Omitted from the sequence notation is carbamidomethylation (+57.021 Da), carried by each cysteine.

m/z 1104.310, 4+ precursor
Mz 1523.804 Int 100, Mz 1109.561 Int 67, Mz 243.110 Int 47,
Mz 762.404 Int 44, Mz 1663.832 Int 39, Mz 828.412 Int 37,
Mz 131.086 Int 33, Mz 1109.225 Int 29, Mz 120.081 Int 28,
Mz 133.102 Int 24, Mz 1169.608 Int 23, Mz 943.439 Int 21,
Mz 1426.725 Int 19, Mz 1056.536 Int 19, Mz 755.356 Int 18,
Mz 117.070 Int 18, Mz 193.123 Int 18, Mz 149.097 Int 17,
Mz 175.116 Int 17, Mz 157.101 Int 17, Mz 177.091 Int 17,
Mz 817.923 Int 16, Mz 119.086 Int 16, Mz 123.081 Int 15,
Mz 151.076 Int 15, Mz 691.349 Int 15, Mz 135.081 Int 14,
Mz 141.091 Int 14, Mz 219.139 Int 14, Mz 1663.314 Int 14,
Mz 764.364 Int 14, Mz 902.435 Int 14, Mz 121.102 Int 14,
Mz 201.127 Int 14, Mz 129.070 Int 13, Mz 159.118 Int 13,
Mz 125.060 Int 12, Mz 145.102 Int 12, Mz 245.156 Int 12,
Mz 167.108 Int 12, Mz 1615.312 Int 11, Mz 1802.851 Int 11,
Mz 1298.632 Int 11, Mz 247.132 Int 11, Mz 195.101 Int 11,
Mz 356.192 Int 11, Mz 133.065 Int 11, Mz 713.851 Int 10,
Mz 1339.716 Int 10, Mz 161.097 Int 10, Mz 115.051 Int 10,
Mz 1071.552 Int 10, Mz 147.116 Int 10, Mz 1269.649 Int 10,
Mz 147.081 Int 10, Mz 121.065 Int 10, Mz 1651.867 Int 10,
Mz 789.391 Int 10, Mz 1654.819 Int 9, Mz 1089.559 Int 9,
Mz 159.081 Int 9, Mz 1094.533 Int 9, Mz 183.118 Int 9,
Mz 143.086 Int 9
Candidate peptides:
1. GGQLSFTDLGLPPTDHLQASFGFQTFQPSGILLDHQTWTR (90%)
Modifications: none | Calculated mass: 4413.1818 Da | Matched intensity: 50% | Cleavages seen: 14 of 39 | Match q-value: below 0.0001 | Source protein: Laminin subunit alpha-3 (LAMA3, Q16787) | Species: Homo sapiens | Stretches of unproven order: S5-T7, D8-L11, P12-F26, G30-I31, H35-T39
Assigned peaks: 115.051 [b2] | 120.081 [imm(F)] | 175.116 [y1] | 243.110 [b3] | 356.192 [b4] | 691.349 [b7] | 762.404 [y13²⁺] | 817.923 [y14-NH3²⁺] | 828.412 [y6] | 902.435 [b9-NH3] | 943.439 [y7] | 1056.536 [y8] | 1071.552 [b11-H2O] | 1089.559 [b11] | 1109.225 [y29³⁺] | 1109.561 [y29³⁺ isotope] | 1169.608 [y9] | 1339.716 [y11] | 1426.725 [y12] | 1523.804 [y13] | 1651.867 [y14] | 1654.819 [y29-NH3²⁺] | 1663.314 [y29²⁺]

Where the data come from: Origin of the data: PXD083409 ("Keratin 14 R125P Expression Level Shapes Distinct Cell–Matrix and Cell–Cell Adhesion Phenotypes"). The sample analysed here came from Homo sapiens. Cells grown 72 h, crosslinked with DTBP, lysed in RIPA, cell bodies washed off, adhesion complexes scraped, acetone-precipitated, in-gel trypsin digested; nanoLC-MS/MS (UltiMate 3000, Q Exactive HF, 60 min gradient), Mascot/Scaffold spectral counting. The sample: material: integrin adhesion complexes from keratinocytes; time: 72 h culture; extract: DTBP-crosslinked integrin adhesion complex isolation, in-gel trypsin digestion. Protease used: trypsin. The instrument was Q Exactive HF.